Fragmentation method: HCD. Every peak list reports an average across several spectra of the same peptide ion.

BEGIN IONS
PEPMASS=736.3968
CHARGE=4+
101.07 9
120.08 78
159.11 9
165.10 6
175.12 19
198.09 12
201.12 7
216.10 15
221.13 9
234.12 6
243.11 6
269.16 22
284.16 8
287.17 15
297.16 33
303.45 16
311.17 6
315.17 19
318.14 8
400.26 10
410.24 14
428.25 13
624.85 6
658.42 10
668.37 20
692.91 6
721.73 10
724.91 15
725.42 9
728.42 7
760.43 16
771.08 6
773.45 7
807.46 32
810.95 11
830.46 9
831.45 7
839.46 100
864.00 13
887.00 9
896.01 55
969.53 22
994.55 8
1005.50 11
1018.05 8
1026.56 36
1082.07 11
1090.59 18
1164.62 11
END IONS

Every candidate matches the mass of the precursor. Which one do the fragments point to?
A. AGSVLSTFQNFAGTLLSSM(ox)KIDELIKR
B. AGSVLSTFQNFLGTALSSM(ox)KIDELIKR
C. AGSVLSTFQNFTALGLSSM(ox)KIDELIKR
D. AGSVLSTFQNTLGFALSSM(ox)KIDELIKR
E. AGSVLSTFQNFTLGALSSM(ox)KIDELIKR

The answer is B.

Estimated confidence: high
Peak identities: [(175.12, "y1"), (658.42, "y5"), (773.45, "y6"), (624.85, "y10^2"), (668.37, "y11^2"), (724.91, "y12^2"), (760.43, "y13^2"), (810.95, "y14^2"), (839.46, "y15^2"), (896.01, "y16^2"), (969.53, "y17^2"), (1026.56, "y18^2"), (1090.59, "y19^2"), (216.10, "b3"), (315.17, "b4"), (428.25, "b5"), (1005.50, "b10"), (692.91, "y12-CH4SO^2"), (728.42, "y13-CH4SO^2"), (807.46, "y15-CH4SO^2"), (830.46, "y15-H2O^2"), (864.00, "y16-CH4SO^2"), (887.00, "y16-H2O^2"), (994.55, "y18-CH4SO^2"), (1018.05, "y18-NH3^2"), (1082.07, "y19-NH3^2"), (198.09, "b3-H2O"), (297.16, "b4-H2O"), (410.24, "b5-H2O"), (101.07, "a2"), (287.17, "a4"), (400.26, "a5"), (201.12, "int LS"), (243.11, "int QN"), (120.08, "F immonium"), (725.42, "y12^2 M+1")]